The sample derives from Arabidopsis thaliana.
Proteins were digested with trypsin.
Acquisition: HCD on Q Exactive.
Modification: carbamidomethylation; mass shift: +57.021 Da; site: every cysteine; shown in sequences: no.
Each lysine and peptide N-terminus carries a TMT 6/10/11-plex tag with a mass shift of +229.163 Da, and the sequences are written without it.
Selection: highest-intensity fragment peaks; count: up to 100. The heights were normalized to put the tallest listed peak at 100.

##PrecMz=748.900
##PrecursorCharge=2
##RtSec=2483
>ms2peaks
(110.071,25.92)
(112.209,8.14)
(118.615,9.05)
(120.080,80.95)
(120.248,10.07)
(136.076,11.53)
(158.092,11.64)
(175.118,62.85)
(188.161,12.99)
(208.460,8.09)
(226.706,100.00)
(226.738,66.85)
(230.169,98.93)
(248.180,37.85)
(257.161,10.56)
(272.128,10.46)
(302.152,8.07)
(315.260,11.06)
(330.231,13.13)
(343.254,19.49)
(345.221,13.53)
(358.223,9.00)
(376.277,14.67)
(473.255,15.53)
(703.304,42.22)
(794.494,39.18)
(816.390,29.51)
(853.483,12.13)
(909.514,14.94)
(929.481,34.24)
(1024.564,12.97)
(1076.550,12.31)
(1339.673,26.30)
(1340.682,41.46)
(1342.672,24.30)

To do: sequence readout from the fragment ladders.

The uncharged mass of the precursor at m/z 748.900 (2+) is 1495.785 Da.

y ions: C-terminus first, starting mass water plus a proton (19.018):
y1 175.118: +156.100 = R
y? 794.494: +619.376 = an unassigned stretch
y? 909.514: +115.020 = D
Delta (MH+ - last y): 587.28 = an unassigned stretch

b ladder from the N-terminus, baseline proton = 1.007:
b1 358.223: +357.216 = Q with the terminal +229.16
b2 473.255: +115.032 = D
b4 703.304: +230.049 = tentatively D + D
b5 816.390: +113.086 = L/I
b6 929.481: +113.091 = L/I
b7 1076.550: +147.069 = F
From the end of the b ladder to the whole peptide (MH+, less water): 402.23 = an unassigned stretch

Joining the ladders at b 473.255 and y 909.514: 115.03 = D
Joining the ladders at b 1076.550 and y 175.118: 246.13 = tentatively F + V, order unknown

That gives QDDDLLF<246.13>R; these steps do not settle the rest. Any L could be I.

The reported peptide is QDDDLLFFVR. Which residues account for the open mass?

246.13 Da is FV, whose residues add up to 246.137.
Total: 1495.787 Da calculated, 1495.785 Da from the precursor.

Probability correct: 99%
Peaks accounted for: y1 +R = 175.118, y6 = 794.494, y7 +D = 909.514, y8 +D = 1024.564, b1 +Q = 358.223, b2 +D = 473.255, b4 +DD = 703.304, b5 +L = 816.390, b6 +L = 929.481, b7 +F = 1076.550, y1-NH3 = 158.092, y2-NH3 = 257.161, a1 = 330.231, imm F = 120.080, cleaved tag = 230.169